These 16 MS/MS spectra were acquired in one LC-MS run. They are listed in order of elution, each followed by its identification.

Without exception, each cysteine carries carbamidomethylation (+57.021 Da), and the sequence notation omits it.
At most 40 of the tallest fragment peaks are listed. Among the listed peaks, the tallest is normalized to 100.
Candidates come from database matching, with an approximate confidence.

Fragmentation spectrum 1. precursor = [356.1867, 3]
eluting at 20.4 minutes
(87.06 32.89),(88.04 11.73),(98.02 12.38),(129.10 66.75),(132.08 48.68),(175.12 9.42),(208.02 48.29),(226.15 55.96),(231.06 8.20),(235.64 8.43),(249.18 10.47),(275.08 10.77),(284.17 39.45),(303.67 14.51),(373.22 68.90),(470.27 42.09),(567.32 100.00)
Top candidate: NCPKPPPTR
How sure: confident
Next best: none
Residues the ladder does not order: N1-C2, P3-K4, P7-T8
Labelled peaks: 87.06 is a1, 175.12 is y1, 226.15 is PK internal, 235.64 is y4^2+, 275.08 is b2, 284.17 is y5^2+, 373.22 is y3, 470.27 is y4, 567.32 is y5

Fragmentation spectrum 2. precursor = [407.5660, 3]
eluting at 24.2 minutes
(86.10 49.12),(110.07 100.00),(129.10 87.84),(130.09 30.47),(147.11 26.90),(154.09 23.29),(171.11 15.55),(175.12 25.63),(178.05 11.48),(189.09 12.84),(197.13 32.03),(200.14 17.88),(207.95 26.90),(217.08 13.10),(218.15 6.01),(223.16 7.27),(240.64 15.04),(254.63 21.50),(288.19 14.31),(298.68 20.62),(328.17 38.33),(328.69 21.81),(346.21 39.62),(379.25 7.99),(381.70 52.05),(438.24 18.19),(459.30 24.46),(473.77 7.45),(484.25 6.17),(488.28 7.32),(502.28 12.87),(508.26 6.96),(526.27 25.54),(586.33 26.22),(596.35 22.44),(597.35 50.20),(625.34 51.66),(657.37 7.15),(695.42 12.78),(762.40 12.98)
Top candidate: RGNPTVHIAGAK
How sure: confident
Next best: none
Residues the ladder does not order: R1-N3, P4-T5
Labelled peaks: 86.10 is imm(L/I), 110.07 is imm(H), 129.10 is y1-H2O, 130.09 is y1-NH3, 147.11 is y1, 200.14 is y2-H2O, 218.15 is y2, 254.63 is b5-H2O^2+, 298.68 is y6^2+, 328.17 is b3, 346.21 is y4, 381.70 is b7^2+, 438.24 is b8^2+, 459.30 is y5, 473.77 is b9^2+, 502.28 is b10^2+, 508.26 is b5-H2O, 526.27 is b5, 596.35 is y6, 597.35 is a6, 625.34 is b6, 695.42 is y7, 762.40 is b7

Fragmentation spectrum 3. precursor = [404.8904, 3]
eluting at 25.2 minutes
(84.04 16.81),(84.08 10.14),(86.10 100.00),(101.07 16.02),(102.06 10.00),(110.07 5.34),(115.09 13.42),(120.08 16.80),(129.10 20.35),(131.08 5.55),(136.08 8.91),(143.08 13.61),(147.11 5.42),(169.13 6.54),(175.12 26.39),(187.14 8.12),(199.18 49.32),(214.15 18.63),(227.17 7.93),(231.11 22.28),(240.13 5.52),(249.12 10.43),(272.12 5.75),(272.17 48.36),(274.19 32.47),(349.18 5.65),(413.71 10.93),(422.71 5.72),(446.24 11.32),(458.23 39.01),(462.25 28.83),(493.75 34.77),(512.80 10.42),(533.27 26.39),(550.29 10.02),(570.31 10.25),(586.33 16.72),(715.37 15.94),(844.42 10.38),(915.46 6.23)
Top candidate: LIAAEEKGEPR
How sure: confident
Next best: none
Residues the ladder does not order: G8-E9
Labelled peaks: 84.04 is imm(E-H2O), 84.08 is imm(K-NH3), 86.10 is imm(L/I), 102.06 is imm(E), 115.09 is AA-CO internal, 143.08 is AA internal, 175.12 is y1, 199.18 is a2, 227.17 is b2, 272.12 is AAE internal, 272.17 is y2, 349.18 is y6-H2O^2+, 413.71 is y7-H2O^2+, 422.71 is y7^2+, 458.23 is y4, 462.25 is b9-H2O^2+, 493.75 is y9^2+, 550.29 is y10^2+, 586.33 is y5, 715.37 is y6, 844.42 is y7

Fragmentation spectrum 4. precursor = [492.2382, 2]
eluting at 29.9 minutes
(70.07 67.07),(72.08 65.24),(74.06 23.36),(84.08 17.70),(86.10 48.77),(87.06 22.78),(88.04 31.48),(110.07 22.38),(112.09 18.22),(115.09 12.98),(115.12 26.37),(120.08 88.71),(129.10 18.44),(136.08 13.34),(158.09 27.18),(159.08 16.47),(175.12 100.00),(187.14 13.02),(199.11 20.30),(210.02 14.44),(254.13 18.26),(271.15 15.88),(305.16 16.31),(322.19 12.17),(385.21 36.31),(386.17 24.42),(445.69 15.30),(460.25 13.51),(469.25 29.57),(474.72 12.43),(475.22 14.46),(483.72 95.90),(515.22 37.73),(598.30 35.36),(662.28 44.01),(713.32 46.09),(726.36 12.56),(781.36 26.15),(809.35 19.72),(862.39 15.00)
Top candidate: NRDEFFR
How sure: confident
Next best: none
Residues the ladder does not order: N1-R2
Labelled peaks: 87.06 is a1, 88.04 is imm(D), 112.09 is imm(R-NH3), 120.08 is imm(F), 158.09 is y1-NH3, 175.12 is y1, 254.13 is b2-NH3, 271.15 is b2, 305.16 is y2-NH3, 322.19 is y2, 386.17 is b3, 469.25 is y3, 483.72 is parent-NH3^2+, 515.22 is b4, 598.30 is y4, 713.32 is y5, 781.36 is a6, 809.35 is b6

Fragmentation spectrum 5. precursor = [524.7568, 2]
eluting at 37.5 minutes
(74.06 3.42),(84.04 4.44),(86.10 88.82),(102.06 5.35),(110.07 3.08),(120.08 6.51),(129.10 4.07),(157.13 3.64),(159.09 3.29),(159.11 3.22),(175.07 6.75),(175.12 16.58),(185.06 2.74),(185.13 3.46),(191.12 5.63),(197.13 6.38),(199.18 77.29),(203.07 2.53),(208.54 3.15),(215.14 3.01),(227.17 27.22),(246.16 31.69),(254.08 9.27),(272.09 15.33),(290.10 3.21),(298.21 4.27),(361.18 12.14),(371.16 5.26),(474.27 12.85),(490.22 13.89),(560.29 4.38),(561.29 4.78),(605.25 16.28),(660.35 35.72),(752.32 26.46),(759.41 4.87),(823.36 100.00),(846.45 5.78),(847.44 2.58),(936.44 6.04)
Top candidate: DSSVWIADR
How sure: confident
Next best: none
Residues the ladder does not order: D1-S2, A7-D8
Labelled peaks: 86.10 is imm(L/I), 159.09 is imm(W), 175.07 is a2, 175.12 is y1, 185.06 is b2-H2O, 203.07 is b2, 272.09 is b3-H2O, 290.10 is b3, 361.18 is y3, 371.16 is b4-H2O, 474.27 is y4, 660.35 is y5, 759.41 is y6, 846.45 is y7
Probably mixed in: LIAFDEDAR, charge 2, m/z 525.27; its peaks: 227.17 is b2, 246.16 is y2, 298.21 is b3, 490.22 is y4, 605.25 is y5, 752.32 is y6, 823.36 is y7, 936.44 is y8

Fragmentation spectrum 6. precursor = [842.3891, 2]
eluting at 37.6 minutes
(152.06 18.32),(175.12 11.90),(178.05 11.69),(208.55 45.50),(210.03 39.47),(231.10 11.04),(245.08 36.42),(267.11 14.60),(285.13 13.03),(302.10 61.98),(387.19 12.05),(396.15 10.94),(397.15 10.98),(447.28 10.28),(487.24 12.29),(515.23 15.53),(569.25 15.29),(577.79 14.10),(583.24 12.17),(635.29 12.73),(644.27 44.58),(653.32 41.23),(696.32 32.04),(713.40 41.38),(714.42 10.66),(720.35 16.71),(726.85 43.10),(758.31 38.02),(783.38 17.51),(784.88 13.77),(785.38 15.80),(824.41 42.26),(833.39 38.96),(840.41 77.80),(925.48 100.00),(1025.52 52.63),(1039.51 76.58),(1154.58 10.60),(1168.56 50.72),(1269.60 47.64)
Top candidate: DEGIDEGKGTIAYCR
How sure: confident
Next best: none
Residues the ladder does not order: G7-K8, T10-I11, A12-C14
Labelled peaks: 175.12 is y1, 245.08 is b2, 302.10 is b3, 569.25 is y4, 577.79 is y10^2+, 635.29 is y11^2+, 720.35 is y13^2+, 783.38 is y6, 784.88 is y14^2+, 785.38 is y14^2+ M+1, 833.39 is parent-H2O^2+, 840.41 is y7, 1025.52 is y9, 1154.58 is y10, 1168.56 is b12-H2O, 1269.60 is y11

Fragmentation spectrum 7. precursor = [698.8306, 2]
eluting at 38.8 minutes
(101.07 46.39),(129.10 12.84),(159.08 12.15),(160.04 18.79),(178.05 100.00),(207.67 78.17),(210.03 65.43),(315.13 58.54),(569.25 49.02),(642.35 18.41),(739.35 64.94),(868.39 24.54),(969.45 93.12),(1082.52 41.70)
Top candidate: DAQLTEGIACYR
How sure: probable
Next best: none
Residues the ladder does not order: D1-Q3, G7-I8, A9-R12
Labelled peaks: 101.07 is imm(Q), 159.08 is a2, 315.13 is b3, 569.25 is y4, 739.35 is y6, 868.39 is y7, 969.45 is y8, 1082.52 is y9

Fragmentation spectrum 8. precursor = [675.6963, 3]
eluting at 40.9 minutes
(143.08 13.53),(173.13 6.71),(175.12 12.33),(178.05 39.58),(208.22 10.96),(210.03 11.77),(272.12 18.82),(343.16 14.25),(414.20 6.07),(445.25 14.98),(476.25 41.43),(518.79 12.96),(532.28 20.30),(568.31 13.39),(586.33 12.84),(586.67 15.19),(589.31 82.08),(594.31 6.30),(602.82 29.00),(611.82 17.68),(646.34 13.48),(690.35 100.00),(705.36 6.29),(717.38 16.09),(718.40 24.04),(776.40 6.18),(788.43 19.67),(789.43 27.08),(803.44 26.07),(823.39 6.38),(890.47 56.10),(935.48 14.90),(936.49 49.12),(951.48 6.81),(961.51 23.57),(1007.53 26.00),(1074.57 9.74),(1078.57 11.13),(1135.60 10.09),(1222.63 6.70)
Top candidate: KLASEHGIDLASLTGSGVGGR
How sure: probable
Next best: none
Residues the ladder does not order: K1-D9, G17-G20
Labelled peaks: 175.12 is y1, 445.25 is y5, 476.25 is b9^2+, 532.28 is y6, 568.31 is b11^2+, 589.31 is y7, 602.82 is b12-H2O^2+, 611.82 is b12^2+, 690.35 is y8, 705.36 is b7-H2O, 803.44 is y9, 890.47 is y10, 951.48 is b9, 961.51 is y11, 1135.60 is b11, 1222.63 is b12
Probably mixed in: AAEAAFAAATGLER, charge 2, m/z 674.85; its peaks: 143.08 is b2, 272.12 is b3, 343.16 is b4, 414.20 is b5, 717.38 is y7

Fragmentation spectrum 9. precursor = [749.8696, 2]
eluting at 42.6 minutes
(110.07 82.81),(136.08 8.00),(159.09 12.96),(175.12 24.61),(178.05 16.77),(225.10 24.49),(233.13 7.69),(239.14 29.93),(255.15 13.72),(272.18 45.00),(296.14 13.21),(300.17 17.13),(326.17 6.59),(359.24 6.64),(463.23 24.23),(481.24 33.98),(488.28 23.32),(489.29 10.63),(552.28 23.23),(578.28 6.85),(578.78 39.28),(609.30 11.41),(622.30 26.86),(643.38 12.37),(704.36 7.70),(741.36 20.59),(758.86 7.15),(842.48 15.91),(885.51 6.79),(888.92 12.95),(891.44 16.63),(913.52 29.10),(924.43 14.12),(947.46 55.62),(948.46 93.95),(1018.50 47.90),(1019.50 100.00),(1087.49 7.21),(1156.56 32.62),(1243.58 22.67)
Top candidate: [+42.0106]-TISHAGWTDELAR
How sure: confident
Next best: none
Residues the ladder does not order: T1-S3, T8-D9, L11-A12
Labelled peaks: 110.07 is imm(H), 159.09 is imm(W), 175.12 is y1, 225.10 is SH internal, 239.14 is b2-H2O, 296.14 is SHA internal, 326.17 is b3-H2O, 359.24 is y3, 463.23 is b4-H2O, 481.24 is b4, 488.28 is y4, 552.28 is b5, 578.28 is y10^2+, 609.30 is b6, 704.36 is y6, 741.36 is parent-NH3^2+, 947.46 is y8, 1018.50 is y9

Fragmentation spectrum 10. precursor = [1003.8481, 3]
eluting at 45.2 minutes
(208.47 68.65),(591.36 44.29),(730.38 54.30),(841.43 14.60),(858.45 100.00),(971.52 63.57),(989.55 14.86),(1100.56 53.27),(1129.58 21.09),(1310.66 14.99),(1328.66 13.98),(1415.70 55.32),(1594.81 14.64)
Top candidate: VLIHQPATEGTYGQVSDLEIQANEIQR
How sure: probable
Next best: none
Residues the ladder does not order: V1-Q5, P6-E9, G10-Y12, G13-V15, D17-L18, A22-R27
Labelled peaks: 591.36 is b5, 730.38 is y6, 841.43 is b16^2+, 858.45 is y7, 971.52 is y8, 989.55 is b9, 1100.56 is y9, 1129.58 is b11-H2O, 1310.66 is b12, 1328.66 is y11, 1415.70 is y12, 1594.81 is b15

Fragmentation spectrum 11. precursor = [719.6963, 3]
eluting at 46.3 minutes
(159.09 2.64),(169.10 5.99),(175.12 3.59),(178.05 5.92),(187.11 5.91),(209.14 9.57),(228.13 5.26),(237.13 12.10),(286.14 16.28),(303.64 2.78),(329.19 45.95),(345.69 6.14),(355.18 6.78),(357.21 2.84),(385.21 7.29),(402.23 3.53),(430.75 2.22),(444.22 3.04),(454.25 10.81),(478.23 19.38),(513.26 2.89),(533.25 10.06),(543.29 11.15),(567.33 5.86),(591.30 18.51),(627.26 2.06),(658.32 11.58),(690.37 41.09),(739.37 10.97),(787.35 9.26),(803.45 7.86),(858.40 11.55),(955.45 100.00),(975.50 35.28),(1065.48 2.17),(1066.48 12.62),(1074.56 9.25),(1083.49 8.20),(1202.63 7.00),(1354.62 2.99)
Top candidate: HVPAWVLGDVQPAEDVDGPR
How sure: confident
Next best: none
Residues the ladder does not order: H1-V2, P3-W5, G18-P19
Labelled peaks: 159.09 is imm(W), 169.10 is PA internal, 175.12 is y1, 209.14 is a2, 228.13 is VQ internal, 237.13 is b2, 286.14 is LGD internal, 329.19 is y3, 345.69 is b6^2+, 355.18 is PAW internal, 385.21 is VLGD internal, 402.23 is b7^2+, 430.75 is b8^2+, 444.22 is y4, 454.25 is VPAW internal, 478.23 is y9^2+, 533.25 is y10-H2O^2+, 543.29 is y5, 567.33 is PAWVL internal, 591.30 is b5, 627.26 is PAEDVD internal, 658.32 is y6, 690.37 is b6, 787.35 is y7, 803.45 is b7, 858.40 is y8, 955.45 is y9, 975.50 is b9, 1066.48 is y10-NH3, 1074.56 is b10, 1083.49 is y10, 1202.63 is b11, 1354.62 is y13

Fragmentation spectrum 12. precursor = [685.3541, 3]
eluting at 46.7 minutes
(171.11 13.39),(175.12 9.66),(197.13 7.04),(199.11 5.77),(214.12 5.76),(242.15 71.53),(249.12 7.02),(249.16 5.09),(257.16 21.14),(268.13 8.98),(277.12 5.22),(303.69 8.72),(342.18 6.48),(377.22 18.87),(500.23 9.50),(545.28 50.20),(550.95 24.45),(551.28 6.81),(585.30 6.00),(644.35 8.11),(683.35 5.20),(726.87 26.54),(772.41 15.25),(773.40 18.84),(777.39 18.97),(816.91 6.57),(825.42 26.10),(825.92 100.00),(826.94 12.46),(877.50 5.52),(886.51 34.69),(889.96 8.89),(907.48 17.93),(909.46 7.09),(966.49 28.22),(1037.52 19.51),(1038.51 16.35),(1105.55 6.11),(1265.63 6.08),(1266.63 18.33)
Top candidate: AGLYPTSVDLAGHQVPSWR
How sure: confident
Next best: none
Residues the ladder does not order: A1-L3, P5-V8, D9-L10, P16-W18
Labelled peaks: 175.12 is y1, 242.15 is b3, 500.23 is PTSVD internal, 545.28 is y4, 585.30 is b6-H2O, 644.35 is y5, 772.41 is y6, 816.91 is y15-NH3^2+, 825.42 is y15^2+, 909.46 is y7, 966.49 is y8, 1037.52 is y9, 1265.63 is y11

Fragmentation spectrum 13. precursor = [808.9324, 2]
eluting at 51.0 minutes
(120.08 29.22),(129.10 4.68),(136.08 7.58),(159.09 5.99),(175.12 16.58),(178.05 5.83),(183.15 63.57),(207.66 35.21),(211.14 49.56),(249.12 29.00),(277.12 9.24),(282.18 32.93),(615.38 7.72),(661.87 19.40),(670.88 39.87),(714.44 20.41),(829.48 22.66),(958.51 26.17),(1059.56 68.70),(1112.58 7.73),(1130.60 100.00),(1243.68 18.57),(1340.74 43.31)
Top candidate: FEPLATEDVEVLVR
How sure: confident
Next best: none
Residues the ladder does not order: F1-E2, E10-V13
Labelled peaks: 120.08 is imm(F), 175.12 is y1, 183.15 is PL-CO internal, 211.14 is PL internal, 249.12 is a2, 277.12 is b2, 282.18 is PLA internal, 615.38 is y5, 661.87 is y12-H2O^2+, 670.88 is y12^2+, 714.44 is y6, 829.48 is y7, 958.51 is y8, 1059.56 is y9, 1130.60 is y10, 1243.68 is y11, 1340.74 is y12

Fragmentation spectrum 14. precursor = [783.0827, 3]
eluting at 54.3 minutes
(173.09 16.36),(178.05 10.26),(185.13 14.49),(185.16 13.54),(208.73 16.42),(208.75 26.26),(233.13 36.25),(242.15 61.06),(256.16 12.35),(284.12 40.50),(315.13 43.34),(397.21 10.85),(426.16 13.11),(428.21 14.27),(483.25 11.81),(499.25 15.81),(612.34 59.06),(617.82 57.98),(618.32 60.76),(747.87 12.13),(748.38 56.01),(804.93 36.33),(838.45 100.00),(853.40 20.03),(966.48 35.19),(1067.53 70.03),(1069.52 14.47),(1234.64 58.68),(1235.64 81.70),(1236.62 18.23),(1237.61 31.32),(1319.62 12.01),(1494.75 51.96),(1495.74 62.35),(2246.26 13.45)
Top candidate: LQNEALALPYPGELPEPRPDK
How sure: probable
Next best: none
Residues the ladder does not order: L1-Q2, N3-L8, P9-Y10, P11-L14, P15-E16, P17-K21
Labelled peaks: 242.15 is b2, 256.16 is ALA internal, 284.12 is PGE internal, 315.13 is NEA internal, 428.21 is NEAL internal, 612.34 is y5, 617.82 is y11^2+, 618.32 is y11^2+ M+1, 747.87 is y13^2+, 838.45 is y7, 1234.64 is y11, 1235.64 is y11 M+1, 1494.75 is y13, 1495.74 is y13 M+1

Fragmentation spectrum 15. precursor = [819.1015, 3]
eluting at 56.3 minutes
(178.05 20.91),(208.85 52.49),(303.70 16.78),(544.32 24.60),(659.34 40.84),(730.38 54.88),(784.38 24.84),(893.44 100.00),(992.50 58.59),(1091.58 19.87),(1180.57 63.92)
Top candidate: AVGVDAAEAPLADLAVVYADQAAVR
How sure: probable
Next best: none
Residues the ladder does not order: A1-A9, P10-D13, L14-A15, Q21-R25
Labelled peaks: 544.32 is y5, 659.34 is y6, 730.38 is y7, 784.38 is b9, 893.44 is y8, 992.50 is y9, 1091.58 is y10, 1180.57 is b13

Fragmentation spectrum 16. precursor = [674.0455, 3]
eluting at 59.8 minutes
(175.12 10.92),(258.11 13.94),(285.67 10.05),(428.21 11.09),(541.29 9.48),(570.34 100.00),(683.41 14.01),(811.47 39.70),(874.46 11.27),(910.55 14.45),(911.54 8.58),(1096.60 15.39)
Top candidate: ADAVALALAGAGEVQLPVAGAR
How sure: probable
Next best: none
Residues the ladder does not order: A1-A3, V4-A5, A7-A11, G12-E13, P17-A21
Labelled peaks: 175.12 is y1, 258.11 is b3, 285.67 is y6^2+, 428.21 is b5, 541.29 is b6, 570.34 is y6, 683.41 is y7, 811.47 is y8, 910.55 is y9, 1096.60 is y11

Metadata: Sampled organism(s): Amycolatopsis mediterranei S699. Conditions of this sample: material: cells. Cleavage enzyme: trypsin. Mass spectrometer: Q Exactive.